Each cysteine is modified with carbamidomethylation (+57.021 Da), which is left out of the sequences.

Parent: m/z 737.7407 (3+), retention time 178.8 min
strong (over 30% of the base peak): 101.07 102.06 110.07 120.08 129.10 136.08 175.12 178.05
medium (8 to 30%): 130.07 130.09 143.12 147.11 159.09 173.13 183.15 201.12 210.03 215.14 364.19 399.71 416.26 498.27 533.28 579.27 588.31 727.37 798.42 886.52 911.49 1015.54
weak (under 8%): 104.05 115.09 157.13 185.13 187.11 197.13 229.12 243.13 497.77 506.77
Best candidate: REVENVAITALEGLKGDLAGR, 90%
Calculated mass: 2210.2019 Da
Mass error: -0.7 ppm
Explained intensity: 29%
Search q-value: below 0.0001
Neutral mass: 2210.200 Da
Identified fragments: {"175.12": "y(1)", "102.06": "Imm-E", "886.52": "y(9)", "798.42": "b(7)", "588.31": "y(6)", "727.37": "b(6)", "1015.54": "y(10)", "399.71": "b(7)++", "498.27": "b(9)-NH3++", "911.49": "b(8)", "533.28": "b(10)-H2O++", "364.19": "b(6)++", "416.26": "y(4)", "497.77": "b(9)-H2O++", "506.77": "b(9)++"}

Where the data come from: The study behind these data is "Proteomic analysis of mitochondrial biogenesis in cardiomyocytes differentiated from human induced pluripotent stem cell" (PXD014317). Species in the dataset: Homo sapiens and Mus musculus. Proteins were digested with trypsin. MS/MS acquired on Q Exactive.